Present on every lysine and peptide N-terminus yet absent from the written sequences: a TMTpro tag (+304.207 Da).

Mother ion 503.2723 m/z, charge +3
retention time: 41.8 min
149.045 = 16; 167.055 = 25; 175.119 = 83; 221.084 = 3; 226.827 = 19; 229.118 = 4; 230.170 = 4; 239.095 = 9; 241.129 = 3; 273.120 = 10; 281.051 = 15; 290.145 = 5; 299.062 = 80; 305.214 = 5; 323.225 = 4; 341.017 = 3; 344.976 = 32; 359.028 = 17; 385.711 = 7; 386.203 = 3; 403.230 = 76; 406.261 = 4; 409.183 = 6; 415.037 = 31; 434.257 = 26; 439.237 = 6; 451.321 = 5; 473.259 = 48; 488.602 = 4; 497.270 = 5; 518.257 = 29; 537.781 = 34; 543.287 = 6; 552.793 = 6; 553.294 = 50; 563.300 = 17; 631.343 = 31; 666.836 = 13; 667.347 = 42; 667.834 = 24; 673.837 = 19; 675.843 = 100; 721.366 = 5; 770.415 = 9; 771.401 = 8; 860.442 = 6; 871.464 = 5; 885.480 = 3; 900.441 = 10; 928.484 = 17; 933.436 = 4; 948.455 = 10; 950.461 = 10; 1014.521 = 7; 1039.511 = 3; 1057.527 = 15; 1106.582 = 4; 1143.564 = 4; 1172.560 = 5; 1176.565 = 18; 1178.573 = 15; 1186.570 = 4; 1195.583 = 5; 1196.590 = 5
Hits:
* EEGTRLDLDR (0.99)
Modifications: only the fixed ones; Chemical formula: C56[13C]7H107N17[15N]2O23; Calculated mass: 1506.7963 Da; Precursor mass error: -0.8 ppm; Bond coverage: 8 of 9; Residues the ladder does not order: G3-T4
Fragment assignments:
- 175.119: y1
- 290.145: y2
- 403.230: y3
- 518.257: y4
- 631.343: y5
- 473.259: y8++
- 537.781: y9++
- 434.257: b1
- 563.300: b2
- 721.366: b4
- 439.237: b5++
- 553.294: b7++
- 667.347: b9++
- 273.120: y2-NH3
- 386.203: y3-NH3
- 770.415: y6-NH3
- 385.711: y6-NH3++
- 871.464: y7-NH3
- 928.484: y8-NH3
- 1057.527: y9-NH3
- 860.442: b5-NH3
- 406.261: a1
- 497.270: precursor-H2O+++
- 229.118: LD internal
- 305.214: whole tag

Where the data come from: Cleavage enzyme: trypsin. These spectra were measured on Orbitrap Fusion Lumos.